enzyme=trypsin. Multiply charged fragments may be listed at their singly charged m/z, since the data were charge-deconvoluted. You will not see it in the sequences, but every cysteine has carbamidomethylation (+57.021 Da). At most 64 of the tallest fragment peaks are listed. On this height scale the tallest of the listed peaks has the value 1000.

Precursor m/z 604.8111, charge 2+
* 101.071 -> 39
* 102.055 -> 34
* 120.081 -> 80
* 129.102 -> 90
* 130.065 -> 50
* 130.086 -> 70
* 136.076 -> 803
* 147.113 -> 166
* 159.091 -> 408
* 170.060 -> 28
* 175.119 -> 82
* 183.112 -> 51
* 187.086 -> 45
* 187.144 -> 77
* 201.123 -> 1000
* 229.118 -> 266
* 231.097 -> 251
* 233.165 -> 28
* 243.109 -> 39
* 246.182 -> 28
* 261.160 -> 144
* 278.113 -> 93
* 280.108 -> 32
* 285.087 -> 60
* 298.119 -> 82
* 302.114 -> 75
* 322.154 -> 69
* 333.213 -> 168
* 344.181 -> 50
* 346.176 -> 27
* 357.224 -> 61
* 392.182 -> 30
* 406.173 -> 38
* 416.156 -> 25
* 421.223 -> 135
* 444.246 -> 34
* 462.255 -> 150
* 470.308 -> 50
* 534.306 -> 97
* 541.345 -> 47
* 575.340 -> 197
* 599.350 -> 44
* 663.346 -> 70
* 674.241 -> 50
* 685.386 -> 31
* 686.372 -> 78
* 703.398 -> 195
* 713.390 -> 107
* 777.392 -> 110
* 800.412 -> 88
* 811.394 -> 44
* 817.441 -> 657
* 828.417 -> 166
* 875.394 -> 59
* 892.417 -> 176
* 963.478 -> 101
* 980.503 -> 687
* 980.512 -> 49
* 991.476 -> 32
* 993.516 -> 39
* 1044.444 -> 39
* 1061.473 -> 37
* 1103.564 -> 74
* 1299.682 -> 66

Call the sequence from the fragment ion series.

The precursor, m/z 604.8111 with charge state 2+, has neutral mass 1207.608 Da.

y fragments, read from the C-terminus, starting with one water and one proton (19.018):
y1 147.113: +128.095 = K
y2 246.182: +99.069 = V
y3 333.213: +87.031 = S
y4 462.255: +129.042 = E
y5 575.340: +113.085 = L/I
y6 703.398: +128.058 = Q
y7 817.441: +114.043 = N
y8 980.503: +163.062 = Y
Last y ion to whole peptide (MH+): 228.11 = a mass that would fit D + L/I, or E + V, or M + P

b series, N-terminal residue first, counted from a proton (1.007):
b2 229.118: +228.111 = a mass that would fit D + L/I, or E + V, or M + P
b3 392.182: +163.064 = Y

Putting the steps together: <gap 228.111>YNQLESVK. This is not a full sequence. Read L as L or I.

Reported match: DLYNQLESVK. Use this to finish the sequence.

DL accounts for the 228.111 gap (calc. 228.111).
Its calculated mass is 1207.608 Da, and the precursor gives 1207.608.

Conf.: 99%
Assigned peaks:
y1+ 147.11
y2+ 246.18
y3+ 333.21
y4+ 462.26
y5+ 575.34
y6+ 703.40
y7+ 817.44
y8+ 980.50
b2+ 229.12
b3+ 392.18
y1-H2O+ 129.10
y1-NH3+ 130.09
y4-H2O+ 444.25
y6-H2O+ 685.39
y6-NH3+ 686.37
y7-NH3+ 800.41
y8-NH3+ 963.48
a2+ 201.12
internal-NQ 243.11
internal-YN 278.11
internal-YNQ 406.17
immonium Q 101.07
immonium E 102.06
immonium Y 136.08